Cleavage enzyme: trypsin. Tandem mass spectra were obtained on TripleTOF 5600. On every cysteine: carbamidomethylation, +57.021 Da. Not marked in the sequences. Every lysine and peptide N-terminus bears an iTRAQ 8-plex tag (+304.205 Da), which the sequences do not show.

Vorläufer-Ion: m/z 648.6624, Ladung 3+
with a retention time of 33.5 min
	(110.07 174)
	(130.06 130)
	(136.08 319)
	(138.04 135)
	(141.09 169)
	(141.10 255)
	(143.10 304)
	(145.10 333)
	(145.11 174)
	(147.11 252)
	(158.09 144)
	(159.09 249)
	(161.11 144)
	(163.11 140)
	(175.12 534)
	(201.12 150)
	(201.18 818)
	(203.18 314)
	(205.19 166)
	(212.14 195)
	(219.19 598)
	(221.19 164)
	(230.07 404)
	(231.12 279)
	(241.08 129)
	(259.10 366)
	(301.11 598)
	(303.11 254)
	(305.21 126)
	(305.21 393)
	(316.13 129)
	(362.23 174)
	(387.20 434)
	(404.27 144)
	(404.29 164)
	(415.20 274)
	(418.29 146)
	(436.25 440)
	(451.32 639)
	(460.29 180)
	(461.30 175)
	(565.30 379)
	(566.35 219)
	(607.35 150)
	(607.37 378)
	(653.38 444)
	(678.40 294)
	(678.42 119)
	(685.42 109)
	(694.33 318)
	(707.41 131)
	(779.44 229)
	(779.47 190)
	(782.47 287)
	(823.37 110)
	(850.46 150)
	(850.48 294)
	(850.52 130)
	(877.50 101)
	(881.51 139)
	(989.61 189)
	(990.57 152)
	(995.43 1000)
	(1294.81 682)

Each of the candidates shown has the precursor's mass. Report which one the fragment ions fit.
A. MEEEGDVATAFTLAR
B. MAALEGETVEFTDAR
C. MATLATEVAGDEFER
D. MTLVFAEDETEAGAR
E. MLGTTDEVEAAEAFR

A = MEEEGDVATAFTLAR. Totals of matched b and y ions: 11 for A, 2 for B, 3 for C, 2 for D and 3 for E.

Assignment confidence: confident
Ions assigned: 995.43: b6, 175.12: y1, 436.25: b1, 305.21: intact tag, 565.30: b2, 694.33: b3, 678.40: y6, 850.48: y8, 779.44: y7, 460.29: y4, 607.35: y5, 158.09: y1-17, 823.37: b4